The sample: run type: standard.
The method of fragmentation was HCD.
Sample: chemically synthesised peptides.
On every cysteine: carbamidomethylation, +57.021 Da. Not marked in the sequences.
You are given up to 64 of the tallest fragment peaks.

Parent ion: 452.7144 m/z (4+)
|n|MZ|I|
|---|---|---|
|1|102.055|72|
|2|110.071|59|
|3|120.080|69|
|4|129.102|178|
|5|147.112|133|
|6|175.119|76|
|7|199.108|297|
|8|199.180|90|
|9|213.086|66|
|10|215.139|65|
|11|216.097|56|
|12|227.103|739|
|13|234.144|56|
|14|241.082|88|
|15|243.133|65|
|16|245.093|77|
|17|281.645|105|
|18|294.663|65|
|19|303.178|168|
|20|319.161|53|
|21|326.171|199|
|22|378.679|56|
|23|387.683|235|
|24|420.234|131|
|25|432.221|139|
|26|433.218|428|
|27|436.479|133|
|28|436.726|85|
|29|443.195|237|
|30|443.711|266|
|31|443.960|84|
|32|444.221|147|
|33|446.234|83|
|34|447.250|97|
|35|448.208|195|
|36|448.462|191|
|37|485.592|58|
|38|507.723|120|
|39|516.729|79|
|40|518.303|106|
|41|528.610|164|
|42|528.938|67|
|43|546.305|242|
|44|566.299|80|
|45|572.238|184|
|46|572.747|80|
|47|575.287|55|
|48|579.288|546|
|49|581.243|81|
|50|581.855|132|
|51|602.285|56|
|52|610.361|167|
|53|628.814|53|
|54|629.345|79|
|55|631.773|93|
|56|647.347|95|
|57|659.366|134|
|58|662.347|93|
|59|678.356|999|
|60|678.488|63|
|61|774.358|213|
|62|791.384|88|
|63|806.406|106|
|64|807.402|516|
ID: REFLTEEEPDDKGDK, probability 0.99
PTMs: none | Molecular formula: C76H118N20O31 | Theoretical neutral mass: 1806.8272 Da | Mass error: +0.7 ppm | Explained intensity: 34% | Residues the ladder does not order: R1-F3, P9-D10, G13-D14
Assigned peaks: imm E (102.06) | imm F (120.08) | y1-H2O (129.10) | y1 (147.11) | y5²⁺ (281.65) | y3 (319.16) | y7-H2O²⁺ (378.68) | y7²⁺ (387.68) | b3 (433.22) | y8-H2O²⁺ (443.20) | b7-H2O²⁺ (444.22) | y4 (447.25) | prec-H2O⁴⁺ (448.21) | prec-NH3⁴⁺ (448.46) | y9-H2O²⁺ (507.72) | y9²⁺ (516.73) | b4 (546.31) | y10-H2O²⁺ (572.24) | y10²⁺ (581.24) | b5-H2O (629.35) | y11²⁺ (631.77) | b5 (647.35) | y7 (774.36)